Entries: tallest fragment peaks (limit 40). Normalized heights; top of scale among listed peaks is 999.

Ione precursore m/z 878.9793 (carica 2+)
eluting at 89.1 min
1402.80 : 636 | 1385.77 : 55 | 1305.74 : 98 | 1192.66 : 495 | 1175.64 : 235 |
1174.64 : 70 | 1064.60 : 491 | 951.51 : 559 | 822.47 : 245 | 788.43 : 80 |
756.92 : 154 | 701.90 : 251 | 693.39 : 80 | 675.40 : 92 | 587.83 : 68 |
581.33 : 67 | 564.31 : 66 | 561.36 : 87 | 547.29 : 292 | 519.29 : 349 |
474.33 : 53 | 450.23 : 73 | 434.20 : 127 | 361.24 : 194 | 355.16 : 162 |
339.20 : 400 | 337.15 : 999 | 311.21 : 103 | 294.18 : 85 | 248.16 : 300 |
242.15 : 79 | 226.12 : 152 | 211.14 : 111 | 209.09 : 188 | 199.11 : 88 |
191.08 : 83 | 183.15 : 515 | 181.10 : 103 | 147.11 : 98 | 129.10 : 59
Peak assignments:
- y(1)-H2O, 129.10
- y(1), 147.11
- int. PI-CO, 183.15
- a(2), 199.11
- b(2)-H2O, 209.09
- int. PI, 211.14
- int. PQ, 226.12
- int. IQ, 242.15
- y(2), 248.16
- b(3)-H2O, 337.15
- int. QPI, 339.20
- b(3), 355.16
- y(3), 361.24
- b(4)-H2O, 434.20
- y(4), 474.33
- b(5)-H2O, 547.29
- y(5), 561.36
- int. PQPIQ, 564.31
- int. PIQIE, 581.33
- y(10)-H2O++, 587.83
- y(6), 675.40
- y(12)-NH3++, 693.39
- y(12)++, 701.90
- y(13)-H2O++, 756.92
- b(7)-H2O, 788.43
- y(7), 822.47
- y(8), 951.51
- y(9), 1064.60
- y(10)-H2O, 1174.64
- y(10)-NH3, 1175.64
- y(10), 1192.66
- y(11), 1305.74
- y(12)-NH3, 1385.77
- y(12), 1402.80
Proposed peptide: EPQPIQIEFNSLLTK
P(correct): 0.99
Alternatives: none found
Molecular formula: C80H129N19O25
Calculated mass: 1755.9407 Da
Error: +1.9 ppm
Backbone bonds with an ion: 12 of 14
Species: Paracoccus denitrificans

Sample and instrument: Origin (species): Paracoccus denitrificans SD1. Recorded for this sample: material: cells. Enzymatic digestion was performed using trypsin. MS2 spectra: HCD, acquired on Orbitrap Exploris 480.